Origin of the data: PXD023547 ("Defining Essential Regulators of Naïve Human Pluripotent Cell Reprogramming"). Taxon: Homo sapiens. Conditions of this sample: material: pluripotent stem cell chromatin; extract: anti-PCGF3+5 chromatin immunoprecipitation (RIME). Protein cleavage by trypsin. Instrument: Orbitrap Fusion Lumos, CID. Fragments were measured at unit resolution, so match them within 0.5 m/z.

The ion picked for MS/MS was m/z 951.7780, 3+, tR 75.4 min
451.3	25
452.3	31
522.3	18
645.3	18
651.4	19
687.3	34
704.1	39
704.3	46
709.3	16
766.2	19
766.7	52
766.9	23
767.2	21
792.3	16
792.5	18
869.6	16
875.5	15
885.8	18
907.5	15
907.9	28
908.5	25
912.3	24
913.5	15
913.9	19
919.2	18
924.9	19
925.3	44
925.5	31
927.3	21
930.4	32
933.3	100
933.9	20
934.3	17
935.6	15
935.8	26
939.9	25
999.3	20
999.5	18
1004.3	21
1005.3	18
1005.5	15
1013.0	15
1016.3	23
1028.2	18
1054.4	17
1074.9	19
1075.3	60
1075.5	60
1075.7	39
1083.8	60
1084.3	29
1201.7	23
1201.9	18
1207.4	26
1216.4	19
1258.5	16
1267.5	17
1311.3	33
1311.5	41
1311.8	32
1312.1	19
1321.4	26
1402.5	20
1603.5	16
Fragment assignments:
y7	687.3
y9 +MD	933.3
y10 +A	1004.3
y13 +AMD	1321.4
y19++	1075.5
y21++ +HD	1201.7
b1 +[TMTpro]-F	452.3
b3 +HD	704.3
b8++	709.3
b9++ +D	766.7
b10 +A	1603.5
b12++ +MD	925.3
b15++ +AMD	1083.8
b20++	1311.5
Plausible peptides: {"[TMTpro]-FHDK[GG]RDAEDAMDAMDGAVLDGR": 0.35}